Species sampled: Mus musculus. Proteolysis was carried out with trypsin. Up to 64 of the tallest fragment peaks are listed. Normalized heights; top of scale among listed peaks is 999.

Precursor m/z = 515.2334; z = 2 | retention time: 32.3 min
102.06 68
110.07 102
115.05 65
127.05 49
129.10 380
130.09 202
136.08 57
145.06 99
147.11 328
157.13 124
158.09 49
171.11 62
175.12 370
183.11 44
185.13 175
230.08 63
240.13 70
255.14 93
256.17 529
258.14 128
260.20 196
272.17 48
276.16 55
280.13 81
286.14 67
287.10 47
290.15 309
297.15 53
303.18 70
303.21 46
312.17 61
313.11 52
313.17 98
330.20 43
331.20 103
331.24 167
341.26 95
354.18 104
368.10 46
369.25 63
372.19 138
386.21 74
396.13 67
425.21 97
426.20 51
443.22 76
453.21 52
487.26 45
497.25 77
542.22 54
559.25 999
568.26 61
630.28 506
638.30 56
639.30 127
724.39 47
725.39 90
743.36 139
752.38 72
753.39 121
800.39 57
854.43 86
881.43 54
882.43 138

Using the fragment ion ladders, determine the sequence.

The precursor is at m/z 515.2334, its charge is 2+, and its neutral mass is 1028.452 Da.

Beginning at water plus a proton (19.018), read the y ions from the C-terminus:
y1 175.12: +156.10 = R
y2 290.15: +115.03 = D
y ion 559.25: +269.10 = a stretch that the mass alone does not identify
y ion 630.28: +71.03 = A
y ion 743.36: +113.08 = L/I
y ion 800.39: +57.03 = G
Delta mass, final y ion to intact peptide (MH+): 229.07 = a gap that may be D + N (this step gives no order)

b series (read from the N-terminus; start 1.007, a proton):
b ion 115.05: +114.04 = a gap consistent with N, or G + G
b ion 230.08: +115.03 = a gap consistent with D
b ion 287.10: +57.02 = G

Partial sequence: (114.04 Da)(115.03 Da)GLA(269.10 Da)DR. Each L may be isoleucine.

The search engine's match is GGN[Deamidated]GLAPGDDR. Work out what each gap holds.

- GG: calculated 114.043, observed 114.04
- N[Deamidated]: calculated 115.027, observed 115.03
- PGD: calculated 269.101, observed 269.10
Total: 1028.452 Da calculated, 1028.452 Da from the precursor.

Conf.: 98%
Interpreted peaks:
- b2+, 115.05
- y1-NH3+, 158.09
- y1+, 175.12
- b3+, 230.08
- y5++, 280.13
- int(N[Deamidated]GL), 286.14
- b4+, 287.10
- y2+, 290.15
- y7++, 372.19
- b6-H2O+, 453.21
- y5-NH3+, 542.22
- y5+, 559.25
- y6+, 630.28
- y7+, 743.36
- y8+, 800.39